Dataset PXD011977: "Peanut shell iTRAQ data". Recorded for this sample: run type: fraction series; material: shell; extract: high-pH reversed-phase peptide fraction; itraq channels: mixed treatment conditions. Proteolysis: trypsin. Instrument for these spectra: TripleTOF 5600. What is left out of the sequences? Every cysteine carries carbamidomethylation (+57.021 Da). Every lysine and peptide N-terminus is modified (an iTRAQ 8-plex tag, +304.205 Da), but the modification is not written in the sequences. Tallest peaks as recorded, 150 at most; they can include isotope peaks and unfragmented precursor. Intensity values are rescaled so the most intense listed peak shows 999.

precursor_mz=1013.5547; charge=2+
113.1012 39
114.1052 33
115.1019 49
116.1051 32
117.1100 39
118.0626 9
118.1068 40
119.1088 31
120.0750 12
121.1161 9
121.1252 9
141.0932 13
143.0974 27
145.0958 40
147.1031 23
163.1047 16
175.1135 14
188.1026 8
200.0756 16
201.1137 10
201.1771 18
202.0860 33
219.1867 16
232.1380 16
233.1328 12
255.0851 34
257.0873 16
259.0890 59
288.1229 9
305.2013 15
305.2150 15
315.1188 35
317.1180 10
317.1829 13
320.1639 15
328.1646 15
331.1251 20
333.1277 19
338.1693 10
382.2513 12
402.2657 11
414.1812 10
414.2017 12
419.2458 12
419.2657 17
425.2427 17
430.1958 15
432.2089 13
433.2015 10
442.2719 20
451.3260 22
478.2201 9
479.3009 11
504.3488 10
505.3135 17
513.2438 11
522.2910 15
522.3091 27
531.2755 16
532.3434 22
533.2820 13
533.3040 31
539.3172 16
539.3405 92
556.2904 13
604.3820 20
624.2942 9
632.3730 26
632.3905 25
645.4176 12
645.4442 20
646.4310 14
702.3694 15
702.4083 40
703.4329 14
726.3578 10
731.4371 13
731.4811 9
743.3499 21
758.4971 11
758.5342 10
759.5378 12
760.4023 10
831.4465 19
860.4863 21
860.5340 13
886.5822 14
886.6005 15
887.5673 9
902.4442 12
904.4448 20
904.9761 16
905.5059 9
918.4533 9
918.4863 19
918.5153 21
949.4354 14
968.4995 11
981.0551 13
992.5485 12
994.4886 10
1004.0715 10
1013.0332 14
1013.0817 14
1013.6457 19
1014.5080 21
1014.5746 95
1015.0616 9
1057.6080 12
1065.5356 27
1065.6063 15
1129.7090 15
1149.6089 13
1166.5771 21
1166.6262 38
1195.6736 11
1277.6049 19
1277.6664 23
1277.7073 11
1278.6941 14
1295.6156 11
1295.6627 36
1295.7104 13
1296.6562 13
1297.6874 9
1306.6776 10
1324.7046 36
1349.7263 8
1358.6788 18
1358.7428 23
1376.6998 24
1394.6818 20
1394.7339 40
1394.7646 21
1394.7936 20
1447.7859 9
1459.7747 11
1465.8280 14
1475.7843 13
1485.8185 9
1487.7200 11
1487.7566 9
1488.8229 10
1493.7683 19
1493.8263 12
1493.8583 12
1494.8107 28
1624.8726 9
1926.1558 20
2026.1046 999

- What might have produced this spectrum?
  PMVVETFSEYPPLGR (confident)

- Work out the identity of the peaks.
  113.1012 -> reporter ion, 114.1052 -> reporter ion, 115.1019 -> reporter ion, 116.1051 -> reporter ion, 117.1100 -> reporter ion, 118.1068 -> reporter ion, 119.1088 -> reporter ion, 121.1161 -> reporter ion, 232.1380 -> y2, 402.2657 -> b1, 425.2427 -> y4-NH3, 442.2719 -> y4, 505.3135 -> a2, 522.3091 -> y5-NH3, 533.2820 -> y9 2+, 533.3040 -> b2, 539.3405 -> y5, 604.3820 -> a3, 632.3730 -> b3, 731.4371 -> b4, 831.4465 -> y7, 860.4863 -> b5, 918.4533 -> y8, 1065.5356 -> y9, 1166.5771 -> y10, 1277.6049 -> y11-H2O, 1295.6156 -> y11, 1306.6776 -> b9-H2O, 1376.6998 -> y12-H2O, 1394.6818 -> y12, 1487.7200 -> b10, 1493.7683 -> y13

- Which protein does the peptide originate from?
  Elongation factor 1-alpha (Ahy_A09g041498, A0A445BD10), residues 406 to 420 (shared; other genes: 2).

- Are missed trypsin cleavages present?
  No missed cleavages.